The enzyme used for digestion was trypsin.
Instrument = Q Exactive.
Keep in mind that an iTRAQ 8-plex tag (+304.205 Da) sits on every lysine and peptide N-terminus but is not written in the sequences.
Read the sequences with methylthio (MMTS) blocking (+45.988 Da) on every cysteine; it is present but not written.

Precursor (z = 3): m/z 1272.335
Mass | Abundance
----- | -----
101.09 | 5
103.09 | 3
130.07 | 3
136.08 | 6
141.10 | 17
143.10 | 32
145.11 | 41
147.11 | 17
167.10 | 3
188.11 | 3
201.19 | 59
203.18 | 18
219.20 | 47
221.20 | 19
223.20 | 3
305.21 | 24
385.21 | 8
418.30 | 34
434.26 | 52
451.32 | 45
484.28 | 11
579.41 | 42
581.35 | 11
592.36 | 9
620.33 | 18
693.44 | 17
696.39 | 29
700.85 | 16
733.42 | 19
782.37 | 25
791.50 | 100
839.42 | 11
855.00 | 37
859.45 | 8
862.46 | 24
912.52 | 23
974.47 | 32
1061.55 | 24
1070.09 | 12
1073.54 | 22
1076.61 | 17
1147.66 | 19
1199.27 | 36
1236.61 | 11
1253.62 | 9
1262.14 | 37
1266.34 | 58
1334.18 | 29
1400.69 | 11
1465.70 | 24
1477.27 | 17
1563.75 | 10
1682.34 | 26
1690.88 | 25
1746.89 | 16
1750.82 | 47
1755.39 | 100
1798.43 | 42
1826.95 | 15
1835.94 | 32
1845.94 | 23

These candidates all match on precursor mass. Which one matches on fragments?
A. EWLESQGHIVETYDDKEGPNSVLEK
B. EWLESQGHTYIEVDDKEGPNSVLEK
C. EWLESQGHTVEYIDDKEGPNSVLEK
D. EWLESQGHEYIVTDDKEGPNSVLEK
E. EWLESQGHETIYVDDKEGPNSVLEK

The answer is D. Count the b and y ions that match: 10 for A, 10 for B, 10 for C, 15 for D and 12 for E.

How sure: firm
Fragment matches: whole tag 305.21; b(1) 434.26; y(1) 451.32; b(2) 620.33; y(3) 693.44; b(9)²⁺ 700.85; b(3) 733.42; b(10)²⁺ 782.37; y(10)²⁺ 855.00; b(4) 862.46; y(11)²⁺ 912.52; y(14)²⁺ 1070.09; y(8) 1147.66; b(8)-H2O 1253.62; p-H2O³⁺ 1266.34; b(9) 1400.69; y(21)²⁺ 1477.27; b(10) 1563.75